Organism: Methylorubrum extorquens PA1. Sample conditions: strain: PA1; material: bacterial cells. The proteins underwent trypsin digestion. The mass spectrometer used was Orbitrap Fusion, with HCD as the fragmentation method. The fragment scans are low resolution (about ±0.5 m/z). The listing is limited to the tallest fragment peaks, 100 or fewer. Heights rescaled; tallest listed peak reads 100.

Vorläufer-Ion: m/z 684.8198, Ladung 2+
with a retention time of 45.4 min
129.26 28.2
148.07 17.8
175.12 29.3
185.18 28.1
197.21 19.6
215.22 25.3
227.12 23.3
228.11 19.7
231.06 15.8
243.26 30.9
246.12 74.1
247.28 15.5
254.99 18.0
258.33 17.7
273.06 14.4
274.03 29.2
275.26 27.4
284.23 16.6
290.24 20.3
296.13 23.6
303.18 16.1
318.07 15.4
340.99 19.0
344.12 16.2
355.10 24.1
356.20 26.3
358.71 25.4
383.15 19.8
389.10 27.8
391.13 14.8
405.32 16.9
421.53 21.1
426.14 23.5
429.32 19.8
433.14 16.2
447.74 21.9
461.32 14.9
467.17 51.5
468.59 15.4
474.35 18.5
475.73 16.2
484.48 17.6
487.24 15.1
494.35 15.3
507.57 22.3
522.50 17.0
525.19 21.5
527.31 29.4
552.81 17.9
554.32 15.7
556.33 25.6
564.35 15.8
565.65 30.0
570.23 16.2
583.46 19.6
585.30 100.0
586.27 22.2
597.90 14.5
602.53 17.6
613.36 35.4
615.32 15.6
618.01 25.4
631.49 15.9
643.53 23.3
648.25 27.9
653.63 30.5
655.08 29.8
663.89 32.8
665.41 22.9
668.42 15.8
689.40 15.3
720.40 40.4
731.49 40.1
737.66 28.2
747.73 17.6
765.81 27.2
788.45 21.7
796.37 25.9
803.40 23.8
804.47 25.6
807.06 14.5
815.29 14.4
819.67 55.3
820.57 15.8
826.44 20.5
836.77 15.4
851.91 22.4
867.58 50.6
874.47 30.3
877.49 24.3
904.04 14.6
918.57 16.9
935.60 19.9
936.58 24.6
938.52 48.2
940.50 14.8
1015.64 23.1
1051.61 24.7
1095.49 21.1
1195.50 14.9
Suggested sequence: GEMLAAMQSM(ox)GVK
Chance of being right: 85%
Lower-ranked matches: GEMLAAM(ox)QSMGVK (5%)
Chemical formula: C55H97N15O19S3; Monoisotopic mass: 1367.6247 Da; Precursor mass error: +0.2 ppm; Explained intensity: 13%; Backbone bonds with an ion: 7 of 12; Taxon: Methylorubrum extorquens; Observed mass: 1367.625 Da; Order not shown by the fragments: G1-M3, Q8-M10, V12-K13
Annotation under the best match: 246.12 [y2]; 867.58 [y8]; 938.52 [y9]; 796.37 [y7]; 1051.61 [y10]; 665.41 [y6]; 290.24 [a3]; 474.35 [a5]; 303.18 [y3]; 318.07 [b3]